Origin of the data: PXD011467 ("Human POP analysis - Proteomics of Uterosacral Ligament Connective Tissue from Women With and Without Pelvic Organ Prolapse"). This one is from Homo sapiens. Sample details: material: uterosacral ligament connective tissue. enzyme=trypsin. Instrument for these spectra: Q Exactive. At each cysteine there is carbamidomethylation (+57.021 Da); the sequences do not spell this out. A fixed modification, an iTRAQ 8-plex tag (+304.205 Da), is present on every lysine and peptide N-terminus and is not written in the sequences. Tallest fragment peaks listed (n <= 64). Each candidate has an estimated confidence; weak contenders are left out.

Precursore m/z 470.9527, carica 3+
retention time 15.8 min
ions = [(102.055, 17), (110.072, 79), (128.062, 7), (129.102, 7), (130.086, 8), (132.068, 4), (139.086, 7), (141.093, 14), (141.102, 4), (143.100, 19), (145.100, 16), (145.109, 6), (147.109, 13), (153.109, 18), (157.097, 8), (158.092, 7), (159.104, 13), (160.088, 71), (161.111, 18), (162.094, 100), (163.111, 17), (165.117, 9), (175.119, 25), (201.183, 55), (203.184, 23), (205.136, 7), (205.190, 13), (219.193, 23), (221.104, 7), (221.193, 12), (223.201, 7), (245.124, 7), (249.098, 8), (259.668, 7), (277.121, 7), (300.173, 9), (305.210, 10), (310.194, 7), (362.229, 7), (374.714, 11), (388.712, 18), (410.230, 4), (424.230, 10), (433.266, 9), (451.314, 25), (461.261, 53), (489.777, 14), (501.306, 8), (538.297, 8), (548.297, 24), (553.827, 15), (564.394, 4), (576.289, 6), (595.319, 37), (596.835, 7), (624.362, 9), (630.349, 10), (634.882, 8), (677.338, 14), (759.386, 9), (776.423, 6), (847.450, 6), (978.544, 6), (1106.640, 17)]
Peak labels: 451.314 y1 | 564.394 y2 | 362.229 b1 | 259.668 b2++ | 776.423 b4 | 388.712 b4++ | 847.450 b5 | 424.230 b5++ | 501.306 b2-NH3 | 630.349 b3-NH3 | 759.386 b4-NH3 | 102.055 E immonium | 305.210 cleaved tag
What it could be:
* GREEAIK (90%)
Modifications: only the fixed ones | Monoisotopic mass: 1409.8452 Da | Share of listed intensity explained: 13% | Bonds covered: 5 of 6 | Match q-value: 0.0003 | Source protein: Myosin-11 (MYH11, P35749) | Organism: Homo sapiens | Observed mass: 1409.836 Da